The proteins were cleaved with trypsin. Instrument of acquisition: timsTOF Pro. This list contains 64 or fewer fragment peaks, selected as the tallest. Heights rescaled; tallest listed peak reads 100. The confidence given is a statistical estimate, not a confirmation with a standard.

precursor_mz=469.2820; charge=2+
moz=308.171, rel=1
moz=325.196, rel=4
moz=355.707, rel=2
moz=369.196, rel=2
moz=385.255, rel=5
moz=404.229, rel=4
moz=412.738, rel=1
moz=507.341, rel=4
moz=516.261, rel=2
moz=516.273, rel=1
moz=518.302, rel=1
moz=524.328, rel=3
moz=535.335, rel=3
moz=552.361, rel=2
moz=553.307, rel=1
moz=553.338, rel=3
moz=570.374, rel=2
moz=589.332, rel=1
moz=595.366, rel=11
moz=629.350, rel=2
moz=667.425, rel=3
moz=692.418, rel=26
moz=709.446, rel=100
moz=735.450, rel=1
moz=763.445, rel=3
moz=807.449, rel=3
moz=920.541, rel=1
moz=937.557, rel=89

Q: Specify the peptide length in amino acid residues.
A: The peptide is 8 residues long.

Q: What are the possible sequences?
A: LDPARPLR
Posterior probability: 99%

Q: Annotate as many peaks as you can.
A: 385.255 -> y3 | 709.446 -> y6 | 412.738 -> y7^2 | 553.307 -> b5 | 763.445 -> b7 | 524.328 -> y4-NH3 | 595.366 -> y5-NH3 | 692.418 -> y6-NH3 | 807.449 -> y7-NH3 | 404.229 -> y7-NH3^2 | 735.450 -> a7 | 937.557 -> p | 325.196 -> PAR internal | 535.335 -> PARPL internal

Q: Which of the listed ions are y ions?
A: y3, y6 and y7.

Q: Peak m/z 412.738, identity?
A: The peak at m/z 412.738 comes from y7^2, that is, the last 7 residues (DPARPLR), charge 2+.